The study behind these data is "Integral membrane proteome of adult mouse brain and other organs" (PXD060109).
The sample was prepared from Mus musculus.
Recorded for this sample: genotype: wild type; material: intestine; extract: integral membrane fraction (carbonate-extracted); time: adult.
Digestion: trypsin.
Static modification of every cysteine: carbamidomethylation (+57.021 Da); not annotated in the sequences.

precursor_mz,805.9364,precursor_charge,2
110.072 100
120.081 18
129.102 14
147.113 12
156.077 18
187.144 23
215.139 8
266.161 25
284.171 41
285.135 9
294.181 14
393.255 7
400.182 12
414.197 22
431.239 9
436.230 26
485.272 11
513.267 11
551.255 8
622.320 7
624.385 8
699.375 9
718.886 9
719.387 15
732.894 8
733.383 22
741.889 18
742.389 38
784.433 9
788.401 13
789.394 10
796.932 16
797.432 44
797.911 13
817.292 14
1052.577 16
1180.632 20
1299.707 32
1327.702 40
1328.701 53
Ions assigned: 110.072 is immonium H, 120.081 is immonium F, 129.102 is y(1)-H2O, 147.113 is y(1), 187.144 is a(2), 215.139 is b(2), 266.161 is y(2)-H2O, 284.171 is y(2), 285.135 is FH internal, 431.239 is y(3), 624.385 is b(6), 732.894 is b(13)(2+), 789.394 is y(6), 796.932 is precursor-H2O(2+), 797.432 is precursor-NH3(2+), 1052.577 is b(10), 1180.632 is b(11), 1299.707 is a(12), 1327.702 is b(12), 1328.701 is b(12) isotope
Likeliest peptide: TLGPVRPTTEQFHK
Confidence in the match: 0.99
Modified residues: none | Molecular formula: C72H115N21O21 | Observed mass: 1609.858 Da